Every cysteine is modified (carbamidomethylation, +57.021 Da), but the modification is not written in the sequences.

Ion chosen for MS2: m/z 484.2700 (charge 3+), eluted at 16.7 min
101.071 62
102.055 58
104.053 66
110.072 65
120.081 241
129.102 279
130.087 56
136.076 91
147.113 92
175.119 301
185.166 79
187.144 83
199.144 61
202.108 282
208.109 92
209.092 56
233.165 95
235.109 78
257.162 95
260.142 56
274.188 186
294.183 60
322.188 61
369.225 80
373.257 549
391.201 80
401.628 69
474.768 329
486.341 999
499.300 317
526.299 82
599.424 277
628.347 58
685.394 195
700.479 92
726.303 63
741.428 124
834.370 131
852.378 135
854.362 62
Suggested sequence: MKTSESSTILVVR, near certain
Mods: none | Elemental formula: C61H111N17O21S | Error: +1.4 ppm | Bonds covered: 7 of 12 | Precursor neutral mass: 1449.788 Da | Stretches of unproven order: M1-K2, T3-S7
Annotation:
101.071 62 ?
102.055 58 imm. E
104.053 66 imm. M
110.072 65 ?
120.081 241 ?
129.102 279 ?
130.087 56 ?
136.076 91 ?
147.113 92 ?
175.119 301 y1
185.166 79 ?
187.144 83 ?
199.144 61 VV internal
202.108 282 ?
208.109 92 ?
209.092 56 ?
233.165 95 ?
235.109 78 ?
257.162 95 y2-17
260.142 56 b2
274.188 186 y2
294.183 60 ?
322.188 61 ?
369.225 80 ?
373.257 549 y3
391.201 80 ?
401.628 69 ?
474.768 329 ?
486.341 999 y4
499.300 317 ?
526.299 82 ?
599.424 277 y5
628.347 58 ?
685.394 195 ?
700.479 92 y6
726.303 63 ?
741.428 124 ?
834.370 131 b8-18
852.378 135 b8
854.362 62 ?

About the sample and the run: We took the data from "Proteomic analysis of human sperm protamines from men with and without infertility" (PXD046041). The origin of the sample is Homo sapiens. The study assesses protamine isoforms and post-translational modifications in human sperm to find how they differ in infertile men with reduced sperm motility or low sperm count. Sperm from fertile normozoospermic men, infertile asthenozoospermic men and infertile oligoasthenoteratozoospermic men were analysed by top-down and bottom-up LC-MS. These bottom-up runs digest gel-isolated protamine bands with trypsin, chymotrypsin or elastase. The sample: material: sperm; extract: acid-extracted protamines, gel bands of protamine 1 and 2. Enzyme used for proteolysis: trypsin. Data acquired on Orbitrap Fusion Lumos.